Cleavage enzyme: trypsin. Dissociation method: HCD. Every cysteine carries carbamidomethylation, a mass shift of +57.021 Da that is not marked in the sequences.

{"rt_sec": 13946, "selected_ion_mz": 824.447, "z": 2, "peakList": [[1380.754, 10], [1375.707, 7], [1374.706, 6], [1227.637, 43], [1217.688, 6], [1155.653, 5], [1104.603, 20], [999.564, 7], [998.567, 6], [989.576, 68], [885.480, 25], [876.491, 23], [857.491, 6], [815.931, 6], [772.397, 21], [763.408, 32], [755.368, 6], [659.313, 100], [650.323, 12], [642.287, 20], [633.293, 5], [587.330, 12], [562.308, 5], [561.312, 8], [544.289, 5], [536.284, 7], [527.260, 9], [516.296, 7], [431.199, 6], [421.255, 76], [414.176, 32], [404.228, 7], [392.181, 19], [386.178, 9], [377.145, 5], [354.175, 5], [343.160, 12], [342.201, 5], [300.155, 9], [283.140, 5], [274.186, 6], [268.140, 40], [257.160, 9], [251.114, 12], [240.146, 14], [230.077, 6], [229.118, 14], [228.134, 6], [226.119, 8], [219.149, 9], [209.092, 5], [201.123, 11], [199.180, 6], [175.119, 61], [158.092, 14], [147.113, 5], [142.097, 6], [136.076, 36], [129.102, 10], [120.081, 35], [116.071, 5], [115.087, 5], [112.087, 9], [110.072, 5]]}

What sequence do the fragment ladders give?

The precursor, m/z 824.447 with charge state 2+, has neutral mass 1646.879 Da.

y-ion series, C-terminus onward, starting at 19.018 (water plus a proton):
y1 175.119: +156.101 = R
y2 274.186: +99.067 = V
y3 421.255: +147.069 = F
y4 536.284: +115.029 = D
y5 650.323: +114.039 = N
y6 763.408: +113.085 = L/I
y7 876.491: +113.083 = L/I
y8 989.576: +113.085 = L/I
y9 1104.603: +115.027 = D
y10 1217.688: +113.085 = L/I
y11 1380.754: +163.066 = Y
Spacing between the final y ion and MH+: 267.13 = unidentified residues

For the b series, read from the N-terminus and start from a proton (1.007):
b(n) 268.140: +267.133 = unidentified residues
b(n) 431.199: +163.059 = Y
b(n) 544.289: +113.090 = L/I
b(n) 659.313: +115.024 = D
b(n) 772.397: +113.084 = L/I
b(n) 885.480: +113.083 = L/I
b(n) 998.567: +113.087 = L/I
b(n) 1227.637: +229.070 = a gap that may be D + N (this step gives no order)
b(n) 1374.706: +147.069 = F
Subtracting water and the last b ion from MH+: 255.17 = a gap that may be R + V (this step gives no order)

What the steps support is <267.133>YLDLLLNDFVR; they leave the rest open. Read L as L or I.

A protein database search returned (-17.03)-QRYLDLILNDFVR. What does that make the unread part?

267.133: (-17.03)-QR, 267.133 by calculation
The peptide's calculated mass is 1646.878 Da.

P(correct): 99%
Fragment ions: y1+ 175.119 | y2+ 274.186 | y3+ 421.255 | y4+ 536.284 | y5+ 650.323 | y6+ 763.408 | y7+ 876.491 | y8+ 989.576 | y9+ 1104.603 | y10+ 1217.688 | y11+ 1380.754 | b2+ 268.140 | b3+ 431.199 | b4+ 544.289 | b5+ 659.313 | b6+ 772.397 | b7+ 885.480 | b8+ 998.567 | b10+ 1227.637 | b11+ 1374.706 | y1-NH3+ 158.092 | y2-NH3+ 257.160 | y3-NH3+ 404.228 | y5-NH3+ 633.293 | b2-NH3+ 251.114 | b3-NH3+ 414.176 | b4-NH3+ 527.260 | b5-NH3+ 642.287 | b6-NH3+ 755.368 | a2+ 240.146 | a4+ 516.296 | a7+ 857.491 | prec-NH3++ 815.931 | internal LD-CO 201.123 | internal LN 228.134 | internal LD 229.118 | internal ND 230.077 | internal LDL 342.201 | internal LND 343.160 | internal NDF 377.145 | internal YLD 392.181 | immonium R-NH3 112.087 | immonium F 120.081 | immonium Y 136.076 | b8+ 13C 999.564 | b11+ 13C 1375.707